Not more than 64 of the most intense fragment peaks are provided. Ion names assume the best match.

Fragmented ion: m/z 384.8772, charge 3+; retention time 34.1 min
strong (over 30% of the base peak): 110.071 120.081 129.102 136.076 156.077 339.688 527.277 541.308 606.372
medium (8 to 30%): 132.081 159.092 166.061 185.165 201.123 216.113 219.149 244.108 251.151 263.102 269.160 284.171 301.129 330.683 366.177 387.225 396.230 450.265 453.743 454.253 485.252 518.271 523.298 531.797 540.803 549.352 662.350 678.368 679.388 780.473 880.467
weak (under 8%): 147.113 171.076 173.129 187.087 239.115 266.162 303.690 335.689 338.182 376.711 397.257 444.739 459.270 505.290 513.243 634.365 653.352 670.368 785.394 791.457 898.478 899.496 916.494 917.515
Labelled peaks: 156.08 (y1 +H), 269.16 (y2 +L), 397.26 (y3 +K), 541.31 (y5 +SG), 678.37 (y6 +H), 339.69 (y6++), 791.46 (y7 +L), 396.23 (y7++), 453.74 (y8++ +D), 527.28 (y9++ +F), 251.15 (y2-H2O), 523.30 (y5-H2O), 330.68 (y6-H2O++), 387.23 (y7-H2O++), 444.74 (y8-H2O++), 518.27 (y9-H2O++), 219.15 (a2), 263.10 (int. FD), 338.18 (int. LHS), 366.18 (int. DLH), 513.24 (int. FDLH), 110.07 (imm H), 120.08 (imm F)
Peptide call: VFDLHSGKLH (prob. 99%)
Formula: C53H81N15O14; Theoretical neutral mass: 1151.6087 Da; Matched intensity: 53%; Bonds covered: 8 of 9

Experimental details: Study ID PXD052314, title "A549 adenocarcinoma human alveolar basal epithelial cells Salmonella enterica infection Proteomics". Species in the dataset: Escherichia coli and Homo sapiens. The samples were not digested with a protease. MS2 spectra: HCD, acquired on Orbitrap Exploris 480.